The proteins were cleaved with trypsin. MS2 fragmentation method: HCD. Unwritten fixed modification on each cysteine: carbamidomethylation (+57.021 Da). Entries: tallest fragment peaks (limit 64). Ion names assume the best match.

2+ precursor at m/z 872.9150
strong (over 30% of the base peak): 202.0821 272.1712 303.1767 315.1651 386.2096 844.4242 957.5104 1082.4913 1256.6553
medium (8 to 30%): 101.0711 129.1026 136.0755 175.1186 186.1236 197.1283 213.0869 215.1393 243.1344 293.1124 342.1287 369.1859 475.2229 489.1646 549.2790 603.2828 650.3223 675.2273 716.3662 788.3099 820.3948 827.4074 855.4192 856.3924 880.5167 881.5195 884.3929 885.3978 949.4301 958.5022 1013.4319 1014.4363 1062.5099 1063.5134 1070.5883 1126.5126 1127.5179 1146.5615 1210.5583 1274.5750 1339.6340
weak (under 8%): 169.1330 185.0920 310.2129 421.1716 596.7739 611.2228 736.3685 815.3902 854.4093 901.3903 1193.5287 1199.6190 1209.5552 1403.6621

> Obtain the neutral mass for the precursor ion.
1743.815 Da, from (m/z − 1.00728) × 2.

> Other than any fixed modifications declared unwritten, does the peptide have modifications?
Yes. Mods: oxidation on M4.

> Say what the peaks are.
175.1186 is y1, 303.1767 is y2, 475.2229 is y4, 603.2828 is y5, 716.3662 is y6, 844.4242 is y7, 957.5104 is y8, 1070.5883 is y9, 1256.6553 is y11, 815.3902 is y14^2, 213.0869 is b2, 342.1287 is b3, 489.1646 is b4, 675.2273 is b6, 788.3099 is b7, 901.3903 is b8, 185.0920 is a2, 101.0711 is imm(Q)

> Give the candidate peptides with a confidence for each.
DPEM(ox)GEIIQLQGDQR
Match probability: 0.99

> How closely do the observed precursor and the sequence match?
Since the calculated m/z is 872.9122, the error works out to +3.3 ppm.